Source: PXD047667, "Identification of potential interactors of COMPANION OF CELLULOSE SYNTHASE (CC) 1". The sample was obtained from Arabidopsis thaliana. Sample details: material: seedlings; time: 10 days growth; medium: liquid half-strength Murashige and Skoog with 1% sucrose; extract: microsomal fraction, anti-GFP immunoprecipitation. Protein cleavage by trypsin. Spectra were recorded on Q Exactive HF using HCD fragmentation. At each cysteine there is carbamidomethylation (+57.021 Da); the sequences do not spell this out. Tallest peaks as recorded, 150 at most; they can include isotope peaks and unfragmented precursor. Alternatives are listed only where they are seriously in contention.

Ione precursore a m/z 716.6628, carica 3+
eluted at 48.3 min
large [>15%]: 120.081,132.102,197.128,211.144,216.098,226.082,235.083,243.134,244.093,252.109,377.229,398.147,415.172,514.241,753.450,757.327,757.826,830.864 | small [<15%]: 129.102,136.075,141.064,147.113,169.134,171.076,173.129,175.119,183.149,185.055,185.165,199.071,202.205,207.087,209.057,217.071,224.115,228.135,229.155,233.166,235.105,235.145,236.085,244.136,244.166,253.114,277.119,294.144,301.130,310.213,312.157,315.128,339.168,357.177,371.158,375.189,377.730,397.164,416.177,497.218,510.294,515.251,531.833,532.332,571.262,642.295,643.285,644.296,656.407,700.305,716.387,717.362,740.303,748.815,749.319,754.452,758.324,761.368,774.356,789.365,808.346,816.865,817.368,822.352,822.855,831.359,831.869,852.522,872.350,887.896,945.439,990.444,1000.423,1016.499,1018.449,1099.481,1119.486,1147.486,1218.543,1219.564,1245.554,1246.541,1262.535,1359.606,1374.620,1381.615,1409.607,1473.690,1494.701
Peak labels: 252.109 -> b2+, 415.172 -> b3+, 235.083 -> b2-NH3+, 243.134 -> y2-H2O+, 244.093 -> int. EN, 757.327 -> b7+, 120.081 -> imm(F), 226.082 -> int. EN-H2O, 398.147 -> b3-NH3+, 514.241 -> b4+, 830.864 -> b15++, 132.102 -> y1+, 216.098 -> int. EN-CO, 831.359 -> b15++ isotope, 416.177 -> b3+ isotope, 748.815 -> b14-NH3++, 228.135 -> int. IN, 136.075 -> imm(Y), 497.218 -> b4-NH3+, 740.303 -> b7-NH3+, 872.350 -> b8+, 357.177 -> y3-H2O+, 749.319 -> b14-NH3++ isotope, 700.305 -> b6+, 1374.620 -> y12-NH3+, 758.324 -> b7+ isotope, 253.114 -> b2+ isotope, 643.285 -> b5+, 822.352 -> b15-NH3++, 397.164 -> b3-H2O+, 375.189 -> y3+, 822.855 -> b15-NH3++ isotope, 224.115 -> a2+, 301.130 -> int. HY, 236.085 -> b2-NH3+ isotope, 244.136 -> y2-H2O+ isotope
Call: NHYVEGGDAGNRENFINEL (prob. 99%)
Elemental formula: C91H134N28O33
Calculated monoisotopic mass: 2146.9668 Da
Bonds covered: 10 of 18
Neutral mass: 2146.967 Da
Order taken from the database: N1-H2, A9-F15, N17-E18